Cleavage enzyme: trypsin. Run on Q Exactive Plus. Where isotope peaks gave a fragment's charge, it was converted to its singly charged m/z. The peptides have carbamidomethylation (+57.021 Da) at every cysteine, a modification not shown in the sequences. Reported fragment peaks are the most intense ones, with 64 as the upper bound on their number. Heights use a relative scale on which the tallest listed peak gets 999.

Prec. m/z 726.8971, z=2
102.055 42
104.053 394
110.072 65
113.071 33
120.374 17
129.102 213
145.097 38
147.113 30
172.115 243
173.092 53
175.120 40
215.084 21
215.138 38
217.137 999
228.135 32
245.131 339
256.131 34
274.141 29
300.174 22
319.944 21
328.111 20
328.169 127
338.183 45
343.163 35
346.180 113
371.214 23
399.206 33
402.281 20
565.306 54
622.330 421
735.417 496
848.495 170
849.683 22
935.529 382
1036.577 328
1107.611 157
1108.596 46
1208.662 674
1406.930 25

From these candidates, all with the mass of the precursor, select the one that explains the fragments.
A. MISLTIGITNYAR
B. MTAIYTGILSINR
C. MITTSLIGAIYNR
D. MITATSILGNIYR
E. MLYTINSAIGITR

MITATSILGNIYR (D). The b and y ions that match come to 3 for A, 2 for B, 6 for C, 12 for D and 4 for E.

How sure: very high
Interpreted peaks:
175.120 → y1 +R
338.183 → y2 +Y
565.306 → y4 +NI
622.330 → y5 +G
735.417 → y6 +L
848.495 → y7 +I
935.529 → y8 +S
1036.577 → y9 +T
1107.611 → y10 +A
1208.662 → y11 +T
245.131 → b2 +MI
346.180 → b3 +T
328.169 → b3-H2O
399.206 → b4-H2O
217.137 → a2
145.097 → internal-TA-CO
173.092 → internal-TA
215.138 → internal-IT
228.135 → internal-NI
256.131 → internal-TAT-H2O
274.141 → internal-TAT
104.053 → imm M